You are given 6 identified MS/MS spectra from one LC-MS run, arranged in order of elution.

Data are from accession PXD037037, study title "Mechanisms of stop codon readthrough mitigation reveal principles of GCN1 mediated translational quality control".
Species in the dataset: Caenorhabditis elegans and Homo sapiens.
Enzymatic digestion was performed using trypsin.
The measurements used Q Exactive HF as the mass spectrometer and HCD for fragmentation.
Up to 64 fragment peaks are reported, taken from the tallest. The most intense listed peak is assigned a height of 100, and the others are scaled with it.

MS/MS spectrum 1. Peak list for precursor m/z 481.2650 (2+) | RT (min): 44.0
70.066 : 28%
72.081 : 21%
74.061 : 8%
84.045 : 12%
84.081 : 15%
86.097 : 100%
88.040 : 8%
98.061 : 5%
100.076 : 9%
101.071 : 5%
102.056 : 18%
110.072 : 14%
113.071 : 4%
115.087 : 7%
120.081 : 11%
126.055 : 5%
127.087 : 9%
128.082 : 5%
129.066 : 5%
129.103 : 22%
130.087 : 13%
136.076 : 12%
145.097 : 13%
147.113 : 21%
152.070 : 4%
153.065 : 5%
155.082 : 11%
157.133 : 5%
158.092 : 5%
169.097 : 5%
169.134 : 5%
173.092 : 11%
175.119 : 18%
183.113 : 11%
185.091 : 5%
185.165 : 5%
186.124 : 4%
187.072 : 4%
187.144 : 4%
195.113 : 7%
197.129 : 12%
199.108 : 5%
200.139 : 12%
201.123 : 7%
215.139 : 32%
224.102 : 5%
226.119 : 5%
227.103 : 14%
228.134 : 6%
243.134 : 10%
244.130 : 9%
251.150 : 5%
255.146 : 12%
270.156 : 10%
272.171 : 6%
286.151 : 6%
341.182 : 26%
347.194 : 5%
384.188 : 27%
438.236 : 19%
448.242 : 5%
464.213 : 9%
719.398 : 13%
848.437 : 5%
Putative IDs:
1. IEGLTTAEK [0.99]
Peaks accounted for: 86.097 [immonium L/I]; 215.139 [a2]; 129.103 [y1-H2O]; 147.113 [y1]; 102.056 [immonium E]; 84.081 [immonium K-NH3]; 130.087 [y1-NH3]; 719.398 [y7]; 84.045 [immonium E-H2O]; 243.134 [b2]; 74.061 [immonium T]; 848.437 [y8]; 448.242 [y4]; 347.194 [y3]

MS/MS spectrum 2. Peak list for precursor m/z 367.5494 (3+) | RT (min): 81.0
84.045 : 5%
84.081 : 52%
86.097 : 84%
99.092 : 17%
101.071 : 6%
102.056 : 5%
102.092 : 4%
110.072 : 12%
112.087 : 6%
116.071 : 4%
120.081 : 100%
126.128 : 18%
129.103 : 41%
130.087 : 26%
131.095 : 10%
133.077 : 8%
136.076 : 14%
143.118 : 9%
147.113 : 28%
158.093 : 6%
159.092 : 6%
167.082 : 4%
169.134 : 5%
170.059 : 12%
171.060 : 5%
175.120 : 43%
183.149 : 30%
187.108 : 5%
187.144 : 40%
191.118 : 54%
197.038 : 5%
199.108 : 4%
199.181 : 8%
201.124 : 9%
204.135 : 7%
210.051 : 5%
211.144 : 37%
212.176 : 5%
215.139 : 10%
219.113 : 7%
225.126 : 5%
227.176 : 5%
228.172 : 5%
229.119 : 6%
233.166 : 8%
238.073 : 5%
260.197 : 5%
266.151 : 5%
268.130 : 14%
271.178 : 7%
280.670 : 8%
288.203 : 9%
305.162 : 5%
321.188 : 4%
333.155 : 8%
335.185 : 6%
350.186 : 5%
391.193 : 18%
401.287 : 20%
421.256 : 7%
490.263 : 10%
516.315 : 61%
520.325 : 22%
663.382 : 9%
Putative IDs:
1. LITPSVVSER [0.90]
Peaks accounted for: 86.097 [immonium L/I]; 175.120 [y1]; 391.193 [y3]; 490.263 [y4]; 199.181 [a2]; 158.093 [y1-NH3]; 112.087 [immonium R-NH3]; 227.176 [b2]; 84.045 [immonium E-H2O]; 102.056 [immonium E]

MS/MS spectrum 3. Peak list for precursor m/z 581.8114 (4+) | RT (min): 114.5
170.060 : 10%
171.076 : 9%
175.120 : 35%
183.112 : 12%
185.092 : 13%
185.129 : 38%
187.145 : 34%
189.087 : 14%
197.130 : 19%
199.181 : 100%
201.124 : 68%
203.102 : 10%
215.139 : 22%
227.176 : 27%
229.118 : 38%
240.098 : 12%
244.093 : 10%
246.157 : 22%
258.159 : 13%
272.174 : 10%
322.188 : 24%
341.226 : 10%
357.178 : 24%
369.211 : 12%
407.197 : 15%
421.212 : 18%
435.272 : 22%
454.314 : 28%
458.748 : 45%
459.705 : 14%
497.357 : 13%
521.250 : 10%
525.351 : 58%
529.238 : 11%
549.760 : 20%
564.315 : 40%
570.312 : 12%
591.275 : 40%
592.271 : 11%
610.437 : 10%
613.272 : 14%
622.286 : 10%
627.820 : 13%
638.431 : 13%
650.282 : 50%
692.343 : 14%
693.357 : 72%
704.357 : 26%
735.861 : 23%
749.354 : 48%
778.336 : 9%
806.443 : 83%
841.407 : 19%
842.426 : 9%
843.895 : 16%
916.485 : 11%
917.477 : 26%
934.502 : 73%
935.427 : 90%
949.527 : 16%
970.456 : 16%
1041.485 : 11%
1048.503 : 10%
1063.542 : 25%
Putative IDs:
1. RLAIALSESEDLAHRIEASDK [0.90]
Peaks accounted for: 525.351 [b5]; 454.314 [b4]; 735.861 [y13 2+]; 843.895 [y15 2+]; 692.343 [y12 2+]; 638.431 [b6]; 497.357 [a5]; 627.820 [y11 2+]; 570.312 [y10 2+]; 341.226 [b3]; 610.437 [a6]
Probable co-eluting peptide: VEQLEEIFR, charge 2, m/z 581.81; its peaks: 229.118 [b2]; 322.188 [y2]; 435.272 [y3]; 564.315 [y4]; 693.357 [y5]; 1063.542 [y8]

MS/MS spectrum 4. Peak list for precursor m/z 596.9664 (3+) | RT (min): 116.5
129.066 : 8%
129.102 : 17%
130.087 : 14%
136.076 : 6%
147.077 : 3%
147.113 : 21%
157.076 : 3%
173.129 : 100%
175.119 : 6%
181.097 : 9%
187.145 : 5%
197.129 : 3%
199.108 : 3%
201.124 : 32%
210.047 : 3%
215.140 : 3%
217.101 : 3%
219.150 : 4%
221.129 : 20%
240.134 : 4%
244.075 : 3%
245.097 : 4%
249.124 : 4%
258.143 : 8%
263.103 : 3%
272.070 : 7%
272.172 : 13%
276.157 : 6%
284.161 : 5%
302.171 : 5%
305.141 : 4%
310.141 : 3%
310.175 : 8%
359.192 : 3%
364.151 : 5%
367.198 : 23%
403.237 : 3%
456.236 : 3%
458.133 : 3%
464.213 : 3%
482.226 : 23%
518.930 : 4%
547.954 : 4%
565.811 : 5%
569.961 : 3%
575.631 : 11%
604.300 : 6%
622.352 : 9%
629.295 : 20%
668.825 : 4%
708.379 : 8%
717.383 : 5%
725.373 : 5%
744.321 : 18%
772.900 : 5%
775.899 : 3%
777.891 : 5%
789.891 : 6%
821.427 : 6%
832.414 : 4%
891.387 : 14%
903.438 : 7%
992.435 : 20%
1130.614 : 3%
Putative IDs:
1. M(+15.99)PEGDLGNTIREALEK [0.90]
Peaks accounted for: 147.113 [y1]; 129.102 [y1-H2O]; 130.087 [y1-NH3]; 575.631 [precursor-CH4SO 3+]; 622.352 [y11 2+]; 181.097 [b2-CH4SO]; 258.143 [y2-H2O]; 708.379 [y13 2+]; 276.157 [y2]; 821.427 [y15 2+]; 565.811 [y10 2+]; 772.900 [y14 2+]; 547.954 [y15 3+]; 245.097 [b2]; 1130.614 [y10]; 310.141 [b3-CH4SO]; 217.101 [a2]

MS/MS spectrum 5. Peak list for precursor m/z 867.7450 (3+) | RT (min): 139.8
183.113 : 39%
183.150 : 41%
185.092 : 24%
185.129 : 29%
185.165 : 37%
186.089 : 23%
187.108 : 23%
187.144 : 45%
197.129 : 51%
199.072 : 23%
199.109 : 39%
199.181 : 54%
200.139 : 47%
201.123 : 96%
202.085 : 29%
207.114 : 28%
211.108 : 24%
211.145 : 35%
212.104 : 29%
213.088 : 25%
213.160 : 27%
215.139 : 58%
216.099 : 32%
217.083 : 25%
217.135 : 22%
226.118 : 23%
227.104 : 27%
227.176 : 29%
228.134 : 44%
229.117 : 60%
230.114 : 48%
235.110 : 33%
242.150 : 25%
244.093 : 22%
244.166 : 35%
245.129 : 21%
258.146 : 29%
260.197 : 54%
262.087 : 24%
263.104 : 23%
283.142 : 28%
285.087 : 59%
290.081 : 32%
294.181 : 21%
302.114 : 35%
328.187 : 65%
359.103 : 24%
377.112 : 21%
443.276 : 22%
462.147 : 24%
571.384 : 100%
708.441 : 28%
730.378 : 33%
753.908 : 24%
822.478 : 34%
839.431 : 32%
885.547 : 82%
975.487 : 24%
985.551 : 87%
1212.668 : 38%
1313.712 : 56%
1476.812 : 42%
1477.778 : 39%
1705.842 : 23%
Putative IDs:
1. WDC(+57.02)ESFATQYTNIYNHPTLIK [0.99]
Peaks accounted for: 571.384 [y5]; 985.551 [y8]; 1313.712 [y11]; 260.197 [y2]; 187.144 [y3 2+]; 1476.812 [y12]; 1212.668 [y10]; 302.114 [b2]; 822.478 [y7]; 730.378 [y12-NH3 2+]; 708.441 [y6]; 359.103 [C(+57.02)ES-H2O internal]; 462.147 [b3]; 377.112 [C(+57.02)ES internal]

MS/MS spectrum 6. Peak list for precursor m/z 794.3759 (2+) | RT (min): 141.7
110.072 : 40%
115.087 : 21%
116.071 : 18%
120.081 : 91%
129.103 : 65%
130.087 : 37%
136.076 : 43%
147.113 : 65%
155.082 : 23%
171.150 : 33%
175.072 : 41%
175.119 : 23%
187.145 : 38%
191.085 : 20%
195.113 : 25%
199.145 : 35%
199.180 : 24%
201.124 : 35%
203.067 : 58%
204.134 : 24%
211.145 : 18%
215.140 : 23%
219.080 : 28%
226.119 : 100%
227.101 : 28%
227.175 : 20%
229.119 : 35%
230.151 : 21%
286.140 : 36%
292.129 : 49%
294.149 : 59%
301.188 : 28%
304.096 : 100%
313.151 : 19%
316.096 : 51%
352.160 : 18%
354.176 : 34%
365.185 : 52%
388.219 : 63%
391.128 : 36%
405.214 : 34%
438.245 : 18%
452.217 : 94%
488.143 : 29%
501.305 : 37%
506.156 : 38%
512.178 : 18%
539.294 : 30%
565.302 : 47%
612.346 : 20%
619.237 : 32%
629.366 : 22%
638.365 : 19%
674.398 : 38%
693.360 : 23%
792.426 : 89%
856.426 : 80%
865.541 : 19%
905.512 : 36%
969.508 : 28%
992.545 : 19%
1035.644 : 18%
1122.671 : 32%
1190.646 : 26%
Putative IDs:
1. DSMGDLIYQLSAM(+15.99)K [0.99]
Peaks accounted for: 304.096 [MGD internal]; 452.217 [y4]; 792.426 [y7-CH4SO]; 856.426 [y7]; 129.103 [y1-H2O]; 147.113 [y1]; 388.219 [y4-CH4SO]; 294.149 [y2]; 203.067 [b2]; 365.185 [y3]; 316.096 [b3-H2O]; 565.302 [y5]; 136.076 [immonium Y]; 175.072 [a2]; 506.156 [b5]; 130.087 [y1-NH3]; 501.305 [y5-CH4SO]; 391.128 [b4]; 286.140 [GDL internal]; 905.512 [y8-CH4SO]; 405.214 [IYQ internal]; 619.237 [b6]; 488.143 [b5-H2O]; 969.508 [y8]; 301.188 [y3-CH4SO]; 1190.646 [y11-CH4SO]; 693.360 [y6]; 629.366 [y6-CH4SO]; 230.151 [y2-CH4SO]